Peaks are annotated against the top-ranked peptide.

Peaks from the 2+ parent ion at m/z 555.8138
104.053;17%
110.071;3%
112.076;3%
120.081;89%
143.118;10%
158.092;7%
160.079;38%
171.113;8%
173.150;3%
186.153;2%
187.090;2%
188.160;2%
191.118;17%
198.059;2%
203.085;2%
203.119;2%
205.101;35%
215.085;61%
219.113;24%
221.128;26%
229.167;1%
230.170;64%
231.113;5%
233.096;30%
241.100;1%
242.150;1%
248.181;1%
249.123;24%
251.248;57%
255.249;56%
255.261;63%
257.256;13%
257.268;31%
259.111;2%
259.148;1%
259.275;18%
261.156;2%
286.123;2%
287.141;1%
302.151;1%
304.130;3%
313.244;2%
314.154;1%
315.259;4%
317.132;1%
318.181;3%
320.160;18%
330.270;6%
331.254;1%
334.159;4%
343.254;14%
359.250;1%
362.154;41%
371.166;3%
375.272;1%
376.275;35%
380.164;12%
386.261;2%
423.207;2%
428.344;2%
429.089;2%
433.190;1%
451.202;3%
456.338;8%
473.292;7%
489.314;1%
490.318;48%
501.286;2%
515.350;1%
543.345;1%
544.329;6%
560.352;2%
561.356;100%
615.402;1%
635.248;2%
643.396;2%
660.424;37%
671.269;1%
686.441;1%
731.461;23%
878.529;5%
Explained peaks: 104.053 Imm-M, 120.081 Imm-F, 143.118 AV-28 internal, 171.113 AV internal, 191.118 FA-28 internal, 205.101 a2, 215.085 b2-18, 219.113 FA internal, 221.128 TF-28 internal, 230.170 whole tag, 231.113 TF-18 internal, 233.096 b2, 242.150 AVA internal, 249.123 TF internal, 302.151 TFA-18 internal, 318.181 FAV internal, 320.160 TFA internal, 359.250 y1-17, 362.154 b3-18, 376.275 y1, 380.164 b3, 423.207 a4, 433.190 b4-18, 451.202 b4, 473.292 y2-17, 490.318 y2, 543.345 y3-18, 544.329 y3-17, 561.356 y3, 643.396 y4-17, 660.424 y4, 731.461 y5, 878.529 y6
Peptide: MTFAVANK[+229.1629]
Probability: 99%
Modified residues: a TMT 6/10/11-plex tag on K8 | Mass error: +2.2 ppm | Explained intensity: 67% | Bonds covered: 6 of 7 | Neutral mass: 1109.613 Da

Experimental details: Taxon: Cyprinodon variegatus. Recorded for this sample: run type: fraction series; material: liver; sex: male; TMT mix: 5 ethinyl estradiol 100 ng/L pools and 5 solvent control (DMSO) pools; time: 7 days exposure. Proteolysis was carried out with trypsin. The instrument used was LTQ Orbitrap Elite.